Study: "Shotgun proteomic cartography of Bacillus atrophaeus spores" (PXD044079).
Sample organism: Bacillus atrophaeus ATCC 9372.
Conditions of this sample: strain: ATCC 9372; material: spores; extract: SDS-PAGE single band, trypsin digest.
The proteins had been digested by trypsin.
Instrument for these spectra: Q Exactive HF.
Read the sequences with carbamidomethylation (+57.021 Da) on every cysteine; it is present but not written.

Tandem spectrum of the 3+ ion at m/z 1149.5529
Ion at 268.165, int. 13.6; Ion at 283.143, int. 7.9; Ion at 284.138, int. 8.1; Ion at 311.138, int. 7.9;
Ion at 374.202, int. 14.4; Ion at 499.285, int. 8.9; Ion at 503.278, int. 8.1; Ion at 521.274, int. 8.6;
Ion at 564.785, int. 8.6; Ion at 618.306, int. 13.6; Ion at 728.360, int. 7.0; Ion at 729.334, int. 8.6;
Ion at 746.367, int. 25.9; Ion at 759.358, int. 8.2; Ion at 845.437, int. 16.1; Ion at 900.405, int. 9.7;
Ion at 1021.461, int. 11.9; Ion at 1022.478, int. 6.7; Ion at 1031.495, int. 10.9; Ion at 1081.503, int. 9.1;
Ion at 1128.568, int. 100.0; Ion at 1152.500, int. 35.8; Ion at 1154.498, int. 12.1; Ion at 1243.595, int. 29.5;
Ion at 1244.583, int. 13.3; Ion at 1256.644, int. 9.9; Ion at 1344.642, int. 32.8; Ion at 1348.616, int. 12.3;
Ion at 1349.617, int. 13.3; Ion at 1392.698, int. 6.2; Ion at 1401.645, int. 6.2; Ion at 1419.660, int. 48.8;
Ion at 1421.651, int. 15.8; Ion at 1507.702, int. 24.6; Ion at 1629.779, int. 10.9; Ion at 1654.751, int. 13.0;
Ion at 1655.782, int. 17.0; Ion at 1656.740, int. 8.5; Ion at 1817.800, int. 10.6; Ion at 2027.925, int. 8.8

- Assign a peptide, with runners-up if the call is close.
  1. KAEGIFMDEMPVAPIYFYTDPWVQDENLK, 0.99

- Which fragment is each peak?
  {"y4": 503.278, "y5 +D": 618.306, "y6 +Q": 746.367, "y7 +V": 845.437, "y9 +PW": 1128.568, "y9++": 564.785, "y10 +D": 1243.595, "y11 +T": 1344.642, "y12 +Y": 1507.702, "y13 +F": 1654.751, "b5": 499.285, "b9": 1021.461, "b10 +M": 1152.500, "b12 +PV": 1348.616, "b13 +A": 1419.660, "b15 +PI": 1629.779, "y6-H2O": 728.360, "y6-NH3": 729.334, "y14-H2O++": 900.405, "b13-H2O": 1401.645, "internal PVA": 268.165, "internal YF-CO": 283.143, "internal PW": 284.138, "internal YF": 311.138, "internal PIYF": 521.274, "b12 M+1": 1349.617}

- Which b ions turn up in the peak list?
  b5, b9, b10, b12, b13 and b15.